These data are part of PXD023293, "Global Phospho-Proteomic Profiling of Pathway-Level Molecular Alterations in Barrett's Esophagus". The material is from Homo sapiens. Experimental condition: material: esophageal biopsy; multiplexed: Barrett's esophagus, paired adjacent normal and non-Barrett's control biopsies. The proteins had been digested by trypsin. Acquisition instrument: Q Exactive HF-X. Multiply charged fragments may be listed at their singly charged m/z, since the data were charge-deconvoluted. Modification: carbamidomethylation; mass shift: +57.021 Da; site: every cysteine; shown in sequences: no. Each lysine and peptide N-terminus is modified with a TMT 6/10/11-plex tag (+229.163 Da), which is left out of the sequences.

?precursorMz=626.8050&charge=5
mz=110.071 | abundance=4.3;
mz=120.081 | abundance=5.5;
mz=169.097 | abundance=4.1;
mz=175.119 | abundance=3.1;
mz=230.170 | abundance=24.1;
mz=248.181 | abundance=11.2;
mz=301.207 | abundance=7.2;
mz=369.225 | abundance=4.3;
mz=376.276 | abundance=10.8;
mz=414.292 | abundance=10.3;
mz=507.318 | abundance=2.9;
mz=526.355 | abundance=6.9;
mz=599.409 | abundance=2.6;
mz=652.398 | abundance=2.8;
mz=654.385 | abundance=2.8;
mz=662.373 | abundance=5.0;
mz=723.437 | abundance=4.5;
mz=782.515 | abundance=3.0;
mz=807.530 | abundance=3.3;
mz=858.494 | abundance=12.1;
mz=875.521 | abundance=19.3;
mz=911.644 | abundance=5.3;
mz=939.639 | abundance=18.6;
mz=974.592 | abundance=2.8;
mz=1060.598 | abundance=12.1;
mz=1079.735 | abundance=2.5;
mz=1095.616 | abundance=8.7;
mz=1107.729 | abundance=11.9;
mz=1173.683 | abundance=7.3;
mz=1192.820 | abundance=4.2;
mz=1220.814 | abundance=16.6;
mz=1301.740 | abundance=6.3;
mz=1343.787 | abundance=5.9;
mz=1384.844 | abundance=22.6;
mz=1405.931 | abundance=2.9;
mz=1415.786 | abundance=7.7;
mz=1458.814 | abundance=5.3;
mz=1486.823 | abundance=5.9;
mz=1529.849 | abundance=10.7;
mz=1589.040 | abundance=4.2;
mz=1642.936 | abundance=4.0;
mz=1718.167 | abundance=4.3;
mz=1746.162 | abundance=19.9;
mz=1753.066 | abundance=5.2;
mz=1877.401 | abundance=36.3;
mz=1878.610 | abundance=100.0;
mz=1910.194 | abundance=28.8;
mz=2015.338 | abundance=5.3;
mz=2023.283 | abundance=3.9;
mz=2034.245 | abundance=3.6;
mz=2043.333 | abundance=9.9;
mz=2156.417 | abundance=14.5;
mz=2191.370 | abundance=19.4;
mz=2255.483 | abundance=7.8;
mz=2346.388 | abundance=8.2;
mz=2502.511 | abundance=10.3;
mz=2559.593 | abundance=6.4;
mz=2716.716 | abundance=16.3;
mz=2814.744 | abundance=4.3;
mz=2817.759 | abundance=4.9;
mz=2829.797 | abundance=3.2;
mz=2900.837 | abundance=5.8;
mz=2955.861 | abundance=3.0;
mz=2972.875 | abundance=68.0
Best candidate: ALPAKPALPAKPSLLVPVGPRPPR
Match probability: 0.90
Modifications: only the fixed ones; Calculated mass: 3128.9887 Da; Mass error: -0.0 ppm; Matched intensity: 45%; Protein's organism: Homo sapiens; Order not fixed by the main ion series: P3-K5, P6-A7, P9-K11, P12-L14, P17-R21
Matched peaks:
175.119,y1+
369.225,y3+
875.521,y8+
974.592,y9+
1384.844,y13+
1910.194,y16+
2023.283,y17+
2191.370,y19+
2716.716,y22+
2829.797,y23+
301.207,b1+
414.292,b2+
939.639,b5+
1107.729,b7+
1220.814,b8+
1746.162,b11+
2043.333,b14+
2156.417,b15+
2255.483,b16+
507.318,y4-H2O+
662.373,y6-NH3+
858.494,y8-NH3+
911.644,a5+
1079.735,a7+
1192.820,a8+
1718.167,a11+
2015.338,a14+
526.355,internal PAK
807.530,internal PAKPAL
230.170,cleaved tag